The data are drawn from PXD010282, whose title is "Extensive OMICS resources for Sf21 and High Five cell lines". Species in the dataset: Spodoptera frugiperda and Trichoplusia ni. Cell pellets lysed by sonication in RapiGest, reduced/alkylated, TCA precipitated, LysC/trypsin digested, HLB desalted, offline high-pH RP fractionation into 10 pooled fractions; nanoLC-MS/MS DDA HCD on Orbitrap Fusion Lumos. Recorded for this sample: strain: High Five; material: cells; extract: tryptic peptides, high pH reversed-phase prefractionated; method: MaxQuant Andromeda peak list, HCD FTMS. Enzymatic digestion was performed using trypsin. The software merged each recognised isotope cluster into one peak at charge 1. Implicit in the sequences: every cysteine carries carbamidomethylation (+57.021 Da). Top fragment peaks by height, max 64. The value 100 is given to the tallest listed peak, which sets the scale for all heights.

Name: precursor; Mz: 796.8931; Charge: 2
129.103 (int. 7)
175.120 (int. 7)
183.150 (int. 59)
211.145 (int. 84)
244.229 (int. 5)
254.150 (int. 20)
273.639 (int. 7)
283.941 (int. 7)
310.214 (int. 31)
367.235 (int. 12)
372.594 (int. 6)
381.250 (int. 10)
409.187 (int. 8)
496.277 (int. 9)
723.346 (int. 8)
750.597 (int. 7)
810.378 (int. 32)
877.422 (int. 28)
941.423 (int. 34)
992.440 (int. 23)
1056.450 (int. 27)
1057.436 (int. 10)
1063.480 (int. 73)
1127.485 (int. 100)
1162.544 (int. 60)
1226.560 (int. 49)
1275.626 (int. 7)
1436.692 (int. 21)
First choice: GVPLVADMSSNIM(ox)SR (99%)
Mods: oxidation on M13
Theoretical neutral mass: 1591.7698 Da
Error: +1.2 ppm
Explained intensity: 82%
Cleavages seen: 10 of 14
Organism: Trichoplusia ni
Precursor neutral mass: 1591.772 Da
Residues whose order the peaks leave open: G1-V2, S10-I12, M13-S14
Annotated peaks:
129.103	a2
175.120	y1
183.150	internal-PL-CO
211.145	internal-PL
254.150	b3
310.214	internal-VPL
367.235	b4
381.250	internal-PLVA
409.187	y3
496.277	internal-PLVAD
723.346	y6
810.378	y7
877.422	y8-CH4SO
941.423	y8
1056.450	y9
1063.480	y10-CH4SO
1127.485	y10
1226.560	y11
1436.692	y13